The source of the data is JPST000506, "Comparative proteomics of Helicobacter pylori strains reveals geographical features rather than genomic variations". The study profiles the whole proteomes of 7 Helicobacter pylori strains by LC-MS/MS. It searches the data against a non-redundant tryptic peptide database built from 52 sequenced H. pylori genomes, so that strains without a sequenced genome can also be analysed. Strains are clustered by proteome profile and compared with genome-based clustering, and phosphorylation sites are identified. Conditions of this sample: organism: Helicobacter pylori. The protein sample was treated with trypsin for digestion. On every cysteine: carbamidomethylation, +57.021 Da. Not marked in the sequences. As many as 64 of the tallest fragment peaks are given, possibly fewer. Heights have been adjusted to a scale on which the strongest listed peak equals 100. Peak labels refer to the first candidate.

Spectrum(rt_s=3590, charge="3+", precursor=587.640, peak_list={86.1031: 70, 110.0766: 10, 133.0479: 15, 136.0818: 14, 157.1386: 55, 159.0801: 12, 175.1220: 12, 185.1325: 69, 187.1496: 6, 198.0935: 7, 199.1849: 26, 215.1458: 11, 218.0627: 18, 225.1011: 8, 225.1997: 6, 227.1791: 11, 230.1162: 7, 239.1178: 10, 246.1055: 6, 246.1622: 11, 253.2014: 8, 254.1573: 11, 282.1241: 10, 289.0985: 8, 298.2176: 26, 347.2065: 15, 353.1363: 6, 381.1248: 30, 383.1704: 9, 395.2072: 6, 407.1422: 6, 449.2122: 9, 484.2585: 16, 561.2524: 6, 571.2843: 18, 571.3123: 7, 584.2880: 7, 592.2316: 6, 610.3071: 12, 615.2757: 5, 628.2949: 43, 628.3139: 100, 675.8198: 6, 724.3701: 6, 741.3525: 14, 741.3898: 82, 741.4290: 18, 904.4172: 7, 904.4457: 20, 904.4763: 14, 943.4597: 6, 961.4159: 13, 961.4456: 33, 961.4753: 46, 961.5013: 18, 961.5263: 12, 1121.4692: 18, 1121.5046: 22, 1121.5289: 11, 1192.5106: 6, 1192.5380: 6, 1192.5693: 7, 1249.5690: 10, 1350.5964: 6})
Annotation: 175.1220: y1 +R, 246.1622: y2 +A, 347.2065: y3 +T, 484.2585: y4 +H, 571.2843: y5 +S, 628.3139: y6 +G, 741.3898: y7 +I, 904.4763: y8 +Y, 961.4753: y9 +G, 1121.5046: y10 +C, 561.2524: y10++, 1192.5380: y11 +A, 1249.5690: y12 +G, 1350.5964: y13 +T, 675.8198: y13++, 185.1325: b2 +AL, 298.2176: b3 +L, 610.3071: y6-H2O, 724.3701: y7-NH3, 943.4597: y9-H2O, 157.1386: a2, 218.0627: internal-CG, 225.1011: internal-SH, 227.1791: internal-LL, 230.1162: internal-TGA, 289.0985: internal-GAC, 381.1248: internal-CGY, 383.1704: internal-GSHT, 395.2072: internal-IGSH
Best hit: ALLLTGACGYIGSHTAR (secure)
Molecular formula: C76H125N23O23S | Theoretical neutral mass: 1759.9039 Da | Cleavages seen: 15 of 16 | Source protein: UDP-glucose 4-epimerase (galE, A0AAE7AP85) | Protein positions: 2-18 | Observed mass: 1759.898 Da | Order not shown by the fragments: A1-L2